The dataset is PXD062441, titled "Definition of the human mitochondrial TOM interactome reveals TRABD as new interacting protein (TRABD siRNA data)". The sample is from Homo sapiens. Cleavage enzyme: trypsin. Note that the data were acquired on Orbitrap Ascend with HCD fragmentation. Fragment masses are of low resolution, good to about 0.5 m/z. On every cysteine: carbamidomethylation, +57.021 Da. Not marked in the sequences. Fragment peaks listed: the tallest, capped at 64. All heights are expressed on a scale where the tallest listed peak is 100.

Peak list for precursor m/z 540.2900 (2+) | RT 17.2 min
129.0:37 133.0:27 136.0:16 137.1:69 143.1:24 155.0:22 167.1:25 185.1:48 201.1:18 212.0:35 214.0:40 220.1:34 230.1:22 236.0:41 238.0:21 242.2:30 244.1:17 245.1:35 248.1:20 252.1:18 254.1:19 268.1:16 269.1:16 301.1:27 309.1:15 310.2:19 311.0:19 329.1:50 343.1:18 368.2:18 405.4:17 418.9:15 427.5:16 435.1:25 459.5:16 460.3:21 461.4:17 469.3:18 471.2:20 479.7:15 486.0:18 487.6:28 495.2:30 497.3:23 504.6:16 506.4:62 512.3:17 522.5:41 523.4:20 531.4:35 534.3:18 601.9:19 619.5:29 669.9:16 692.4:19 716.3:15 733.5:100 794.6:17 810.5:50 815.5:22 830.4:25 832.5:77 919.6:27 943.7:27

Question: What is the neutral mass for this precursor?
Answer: Neutral mass: 1078.565 Da; formula: (m/z − 1.00728) × 2.

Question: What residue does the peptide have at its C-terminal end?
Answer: Arginine, symbol R.

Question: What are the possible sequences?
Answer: CSVNLANK(+8.01)R(+10.01) 0.99

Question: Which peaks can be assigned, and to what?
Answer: y1 = 185.1, y4 = 506.4, y5 = 619.5, y6 = 733.5, y7 = 832.5, y8 = 919.6, y8(2+) = 460.3, b2 = 248.1, y1-H2O = 167.1, y7-NH3 = 815.5, b2-H2O = 230.1, b3-H2O = 329.1, a1 = 133.0, a2 = 220.1, precursor-H2O(2+) = 531.4

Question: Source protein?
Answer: Isoform 1 of Four and a half LIM domains protein 1 (FHL1, Q13642-1), residues 255 to 263 (shared; other genes: 2).

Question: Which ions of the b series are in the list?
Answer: b2.

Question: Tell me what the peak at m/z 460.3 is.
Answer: The peak at m/z 460.3 belongs to y8(2+), i.e. the last 8 residues (SVNLANKR), charge 2+.

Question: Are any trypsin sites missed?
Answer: No.